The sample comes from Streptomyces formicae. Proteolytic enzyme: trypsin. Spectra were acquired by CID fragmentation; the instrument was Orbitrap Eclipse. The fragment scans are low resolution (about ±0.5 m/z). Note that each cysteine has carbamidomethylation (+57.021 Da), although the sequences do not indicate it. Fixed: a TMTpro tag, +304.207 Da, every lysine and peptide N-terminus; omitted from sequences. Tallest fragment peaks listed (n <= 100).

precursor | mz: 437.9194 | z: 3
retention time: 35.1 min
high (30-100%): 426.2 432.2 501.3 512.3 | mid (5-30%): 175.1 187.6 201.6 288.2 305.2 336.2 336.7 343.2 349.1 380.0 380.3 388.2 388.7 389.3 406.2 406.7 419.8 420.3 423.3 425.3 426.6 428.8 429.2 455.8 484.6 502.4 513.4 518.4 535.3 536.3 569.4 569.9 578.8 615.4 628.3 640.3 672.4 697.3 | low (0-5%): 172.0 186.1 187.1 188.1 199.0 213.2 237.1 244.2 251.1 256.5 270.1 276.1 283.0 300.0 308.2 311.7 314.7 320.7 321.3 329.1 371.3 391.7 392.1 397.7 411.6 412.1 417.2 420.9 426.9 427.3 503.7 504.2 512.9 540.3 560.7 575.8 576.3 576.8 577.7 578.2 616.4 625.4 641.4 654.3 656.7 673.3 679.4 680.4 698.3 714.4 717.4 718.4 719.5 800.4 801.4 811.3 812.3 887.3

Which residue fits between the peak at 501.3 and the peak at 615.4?
Taking the difference yields 114.1, in agreement with asparagine (N), residue mass 114.0.

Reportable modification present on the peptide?
Nope.

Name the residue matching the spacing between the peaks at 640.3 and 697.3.
A residue mass of 57.0, that of glycine (G), matches the observed gap of 57.0.

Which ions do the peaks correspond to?
175.1 (y1 +R), 288.2 (y2 +I), 425.3 (y3 +H), 512.3 (y4 +S), 640.3 (y5 +Q), 320.7 (y5^2+), 697.3 (y6 +G), 349.1 (y6^2+), 811.3 (y7 +N), 406.2 (y7^2+), 455.8 (y8^2+ +V), 201.6 (b1^2+ +P), 501.3 (b2 +V), 615.4 (b3 +N), 672.4 (b4 +G), 336.7 (b4^2+), 800.4 (b5 +Q), 569.4 (b8^2+ +SHI), 432.2 (prec-H2O^3+), 502.4 (b2 isotope), 616.4 (b3 isotope), 641.4 (y5 isotope), 673.3 (b4 isotope), 698.3 (y6 isotope), 801.4 (b5 isotope), 812.3 (y7 isotope)

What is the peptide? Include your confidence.
PVNGQSHIR, secure, 99%